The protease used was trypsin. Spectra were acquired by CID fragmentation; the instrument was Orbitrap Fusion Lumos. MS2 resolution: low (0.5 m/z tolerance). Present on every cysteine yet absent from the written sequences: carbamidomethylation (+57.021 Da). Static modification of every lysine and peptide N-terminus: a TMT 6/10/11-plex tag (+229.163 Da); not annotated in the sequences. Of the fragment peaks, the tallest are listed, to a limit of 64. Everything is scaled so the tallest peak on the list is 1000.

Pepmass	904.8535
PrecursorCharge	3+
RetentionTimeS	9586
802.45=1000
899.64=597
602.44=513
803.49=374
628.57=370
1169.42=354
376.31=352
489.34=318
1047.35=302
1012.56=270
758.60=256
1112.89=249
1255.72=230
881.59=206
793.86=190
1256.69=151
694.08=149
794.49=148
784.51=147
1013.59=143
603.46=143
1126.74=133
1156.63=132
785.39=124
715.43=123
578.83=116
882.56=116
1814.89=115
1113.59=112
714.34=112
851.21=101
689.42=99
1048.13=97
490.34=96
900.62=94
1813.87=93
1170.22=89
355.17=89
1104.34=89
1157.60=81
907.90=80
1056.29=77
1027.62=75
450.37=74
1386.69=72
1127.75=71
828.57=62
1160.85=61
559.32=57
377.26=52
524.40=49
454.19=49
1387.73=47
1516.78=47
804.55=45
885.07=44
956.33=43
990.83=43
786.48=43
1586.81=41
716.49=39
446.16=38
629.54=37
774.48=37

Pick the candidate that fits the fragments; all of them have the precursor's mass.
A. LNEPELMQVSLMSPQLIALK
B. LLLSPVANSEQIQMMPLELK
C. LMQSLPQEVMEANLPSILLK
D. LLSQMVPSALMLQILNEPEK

(C)
b and y ions matched in the spectrum: 6 for A, 4 for B, 19 for C and 5 for D.

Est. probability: 0.99
Peak labels:
mz,ion
376.31,y1
377.26,y1 M+1
446.16,a2
489.34,y2
490.34,y2 M+1
578.83,b8++
602.44,y3
603.46,y3 M+1
628.57,b9++
689.42,b4
694.08,b10++
715.43,y4
716.49,y4 M+1
758.60,b11++
774.48,a5
784.51,b5-H2O or y5-H2O
793.86,b12++
802.45,b5
803.49,b5 M+1
851.21,b13++
881.59,y6-H2O or b6-H2O
899.64,y6
900.62,y6 M+1
1012.56,y16++ or y7
1027.62,b7
1047.35,b17-H2O++ or y17-H2O++
1112.89,b18++
1126.74,y8
1127.75,y8 M+1
1156.63,b8
1157.60,b8 M+1
1169.42,b19++
1255.72,b9
1256.69,b9 M+1
1386.69,b10
1387.73,b10 M+1
1586.81,b12
1813.87,b14
1814.89,b14 M+1